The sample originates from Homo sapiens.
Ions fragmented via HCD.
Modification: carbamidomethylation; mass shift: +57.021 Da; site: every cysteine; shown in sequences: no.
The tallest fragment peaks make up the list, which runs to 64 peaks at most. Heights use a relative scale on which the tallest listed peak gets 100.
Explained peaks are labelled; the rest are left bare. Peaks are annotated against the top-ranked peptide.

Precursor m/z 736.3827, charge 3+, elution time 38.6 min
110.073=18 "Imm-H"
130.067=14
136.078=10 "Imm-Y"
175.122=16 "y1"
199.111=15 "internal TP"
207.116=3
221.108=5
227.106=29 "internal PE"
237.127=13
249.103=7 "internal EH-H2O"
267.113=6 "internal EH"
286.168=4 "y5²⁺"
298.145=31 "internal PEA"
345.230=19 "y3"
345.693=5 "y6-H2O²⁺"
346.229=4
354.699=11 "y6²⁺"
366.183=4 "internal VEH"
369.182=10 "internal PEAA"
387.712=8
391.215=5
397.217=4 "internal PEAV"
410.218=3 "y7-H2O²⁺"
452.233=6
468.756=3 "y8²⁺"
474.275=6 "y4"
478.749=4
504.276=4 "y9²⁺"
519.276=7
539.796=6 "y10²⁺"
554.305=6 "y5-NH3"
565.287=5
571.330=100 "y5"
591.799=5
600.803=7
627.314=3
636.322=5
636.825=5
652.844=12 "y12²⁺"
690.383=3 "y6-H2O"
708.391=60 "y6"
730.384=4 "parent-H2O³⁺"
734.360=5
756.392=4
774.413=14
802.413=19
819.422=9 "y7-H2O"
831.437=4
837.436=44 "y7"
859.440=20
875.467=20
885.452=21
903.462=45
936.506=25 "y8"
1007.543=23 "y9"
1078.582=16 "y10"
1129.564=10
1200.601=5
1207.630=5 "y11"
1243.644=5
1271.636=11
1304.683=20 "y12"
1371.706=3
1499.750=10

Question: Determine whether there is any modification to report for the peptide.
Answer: None.

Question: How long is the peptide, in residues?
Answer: The peptide is 20 residues long.

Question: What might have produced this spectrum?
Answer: YVKAGPWTPEAAVEHPEAVR, 99%

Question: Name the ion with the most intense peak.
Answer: The ion y5 gives the peak at m/z 571.330; it corresponds to the last 5 residues (PEAVR), charge 1+.